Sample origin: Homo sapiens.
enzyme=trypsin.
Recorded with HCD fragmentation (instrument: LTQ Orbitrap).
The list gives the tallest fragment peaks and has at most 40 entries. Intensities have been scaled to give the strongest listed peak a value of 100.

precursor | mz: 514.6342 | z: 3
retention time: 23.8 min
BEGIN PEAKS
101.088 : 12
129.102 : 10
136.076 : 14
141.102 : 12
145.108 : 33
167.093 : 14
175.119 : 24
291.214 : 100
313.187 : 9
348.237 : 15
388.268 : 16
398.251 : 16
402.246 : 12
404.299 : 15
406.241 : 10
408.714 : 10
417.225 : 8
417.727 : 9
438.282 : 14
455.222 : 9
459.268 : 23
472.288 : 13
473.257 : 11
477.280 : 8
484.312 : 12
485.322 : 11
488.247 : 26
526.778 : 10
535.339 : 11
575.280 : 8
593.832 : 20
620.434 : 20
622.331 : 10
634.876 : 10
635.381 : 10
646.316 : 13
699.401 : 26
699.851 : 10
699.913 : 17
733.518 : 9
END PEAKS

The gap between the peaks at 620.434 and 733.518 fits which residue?
They sit 113.084 apart, and that matches leucine or isoleucine (L/I) (residue mass 113.084).

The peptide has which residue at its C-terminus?
Lysine [K].

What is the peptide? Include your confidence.
(itraq4)-ETAEAYLGK(itraq4)K(itraq4) (0.99)

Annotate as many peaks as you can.
y1 291.214
y3 620.434
y4 733.518
y6++ 484.312
y9++ 634.876
b4 575.280
b5 646.316
Imm-Y 136.076
cleaved tag 145.108
y9++ 13C 635.381

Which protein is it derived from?
Endoplasmic reticulum chaperone BiP (HSPA5, P11021), residues 155 to 164.

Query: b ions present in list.
b4 and b5.